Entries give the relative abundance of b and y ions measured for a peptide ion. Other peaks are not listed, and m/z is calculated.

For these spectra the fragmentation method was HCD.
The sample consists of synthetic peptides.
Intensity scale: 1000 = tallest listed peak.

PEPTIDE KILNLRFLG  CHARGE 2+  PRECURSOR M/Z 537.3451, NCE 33
189.12 / 10 y2
242.19 / 50 b2
355.27 / 20 b3
369.75 / 20 b6²⁺
443.29 / 20 b7²⁺
492.29 / 40 y4
499.83 / 30 b8²⁺
605.38 / 80 y5
719.42 / 270 y6
738.50 / 10 b6
832.50 / 1000 y7
945.59 / 400 y8

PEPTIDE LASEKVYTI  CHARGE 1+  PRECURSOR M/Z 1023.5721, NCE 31
185.13 / 120 b2
233.15 / 20 y2
272.16 / 110 b3
396.21 / 20 y3
401.20 / 270 b4
529.30 / 280 b5
623.38 / 100 y5
628.37 / 1000 b6
752.42 / 30 y6
791.43 / 390 b7
839.45 / 50 y7
892.48 / 170 b8
910.49 / 30 y8

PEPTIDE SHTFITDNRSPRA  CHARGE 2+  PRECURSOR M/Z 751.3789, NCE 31
225.10 / 1000 b2
326.15 / 330 b3
343.21 / 190 y3
350.70 / 200 y6²⁺
430.24 / 190 y4
473.21 / 230 b4
586.30 / 150 b5
639.33 / 200 y11²⁺
700.38 / 910 y6
706.86 / 360 b12²⁺
707.86 / 180 y12²⁺
802.37 / 660 b7
916.46 / 110 y8
1072.52 / 120 b9

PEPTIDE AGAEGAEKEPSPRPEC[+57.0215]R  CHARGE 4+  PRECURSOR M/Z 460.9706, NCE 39
129.07 / 260 b2
175.12 / 90 y1
200.10 / 30 b3
301.15 / 10 y7³⁺
329.15 / 20 b4
335.15 / 260 y2
407.70 / 90 y6²⁺
419.21 / 20 y10³⁺
451.22 / 60 y7²⁺
485.91 / 20 y12³⁺
499.75 / 1000 y8²⁺
504.91 / 80 y13³⁺
547.93 / 20 y14³⁺
556.25 / 20 b16³⁺
561.24 / 160 y4
564.27 / 210 y9²⁺
571.61 / 10 y15³⁺
590.61 / 10 y16³⁺
628.31 / 340 y10²⁺
692.84 / 230 y11²⁺
728.35 / 110 y12²⁺
756.86 / 330 y13²⁺
814.40 / 10 y6
821.39 / 80 y14²⁺
843.38 / 20 b9
998.48 / 30 y8

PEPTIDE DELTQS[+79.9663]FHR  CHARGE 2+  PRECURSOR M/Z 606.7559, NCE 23
175.12 / 250 y1
245.08 / 1000 b2
312.18 / 150 y2
358.16 / 440 b3
428.18 / 230 y6²⁺
484.72 / 760 y7²⁺
587.27 / 40 b5
626.24 / 270 y4
754.30 / 260 y5
855.35 / 630 y6
968.43 / 230 y7
1038.39 / 110 b8

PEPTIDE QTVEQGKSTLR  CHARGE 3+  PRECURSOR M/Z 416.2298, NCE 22
175.12 / 20 y1
230.11 / 40 b2
238.65 / 20 y4²⁺
288.20 / 30 y2
302.69 / 20 y5²⁺
331.20 / 200 y6²⁺
389.25 / 50 y3
395.23 / 420 y7²⁺
458.22 / 10 b4
459.75 / 1000 y8²⁺
476.28 / 210 y4
509.29 / 730 y9²⁺
559.81 / 230 y10²⁺
604.38 / 10 y5
661.40 / 50 y6

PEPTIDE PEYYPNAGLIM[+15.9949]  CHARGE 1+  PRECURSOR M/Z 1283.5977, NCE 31
166.05 / 90 y1
227.10 / 390 b2
279.14 / 220 y2
390.17 / 720 b3
392.22 / 50 y3
449.24 / 60 y4
520.28 / 90 y5
553.23 / 340 b4
650.28 / 80 b5
731.38 / 1000 y7
764.33 / 90 b6
835.36 / 210 b7
892.38 / 70 b8
894.44 / 120 y8
1005.47 / 210 b9
1118.55 / 100 b10

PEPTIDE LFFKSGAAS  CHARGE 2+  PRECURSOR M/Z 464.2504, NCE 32
106.05 / 640 y1
177.09 / 210 y2
261.16 / 360 b2
392.18 / 120 y5
520.27 / 390 y6
667.34 / 1000 y7
751.41 / 170 b7
814.41 / 370 y8
822.45 / 30 b8

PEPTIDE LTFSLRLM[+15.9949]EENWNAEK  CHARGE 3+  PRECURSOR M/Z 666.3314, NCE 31
147.11 / 220 y1
215.14 / 420 b2
276.16 / 160 y2
347.19 / 200 y3
461.24 / 130 y4
647.31 / 90 y5
718.34 / 40 y11²⁺
761.36 / 110 y6
774.88 / 150 y12²⁺
818.39 / 500 y13²⁺
861.42 / 30 b14²⁺
890.40 / 40 y7
891.93 / 1000 y14²⁺
942.45 / 480 y15²⁺
1019.44 / 40 y8
1279.56 / 20 y10

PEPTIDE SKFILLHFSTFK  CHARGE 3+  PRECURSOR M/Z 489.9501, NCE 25
147.11 / 120 y1
216.13 / 230 b2
294.18 / 30 y2
363.20 / 50 b3
383.70 / 110 y6²⁺
395.23 / 20 y3
420.26 / 70 b7²⁺
440.24 / 40 y7²⁺
476.29 / 20 b4
482.26 / 60 y4
496.78 / 160 y8²⁺
553.32 / 210 y9²⁺
587.83 / 20 b10²⁺
589.37 / 40 b5
626.86 / 1000 y10²⁺
629.33 / 200 y5
661.37 / 30 b11²⁺
690.91 / 20 y11²⁺
702.45 / 50 b6
766.39 / 160 y6
879.47 / 90 y7
992.56 / 110 y8

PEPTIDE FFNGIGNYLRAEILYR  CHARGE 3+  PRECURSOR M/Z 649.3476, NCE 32
175.12 / 80 y1
295.14 / 100 b2
409.19 / 20 b3
466.21 / 20 b4
564.35 / 30 y4
598.84 / 20 y9²⁺
655.86 / 40 y10²⁺
684.38 / 410 y11²⁺
693.39 / 10 y5
740.92 / 90 y12²⁺
764.43 / 30 y6
769.43 / 390 y13²⁺
826.45 / 1000 y14²⁺
899.98 / 160 y15²⁺

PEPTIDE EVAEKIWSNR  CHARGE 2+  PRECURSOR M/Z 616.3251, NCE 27
229.12 / 333 b2
300.16 / 111 b3
376.19 / 333 y3
402.23 / 111 y6²⁺
429.20 / 222 b4
466.75 / 111 y7²⁺
502.27 / 778 y8²⁺
551.80 / 333 y9²⁺
562.27 / 1000 y4
670.38 / 333 b6
675.36 / 1000 y5
803.45 / 556 y6
932.49 / 333 y7
1003.53 / 667 y8

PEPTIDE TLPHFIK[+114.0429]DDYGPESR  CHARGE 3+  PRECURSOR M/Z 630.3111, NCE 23
215.14 / 170 b2
244.63 / 10 y4²⁺
262.15 / 30 y2
273.14 / 20 y5²⁺
354.67 / 30 y6²⁺
449.25 / 10 b4
476.27 / 50 b7²⁺
488.25 / 110 y4
533.79 / 40 b8²⁺
545.27 / 280 y5
590.77 / 70 y9²⁺
591.30 / 100 b9²⁺
596.32 / 20 b5
647.31 / 20 y10²⁺
672.83 / 120 b10²⁺
701.34 / 60 b11²⁺
708.33 / 130 y6
709.40 / 30 b6
720.84 / 40 y11²⁺
789.37 / 40 y12²⁺
814.39 / 20 b13²⁺
823.36 / 70 y7
837.90 / 1000 y13²⁺
938.39 / 80 y8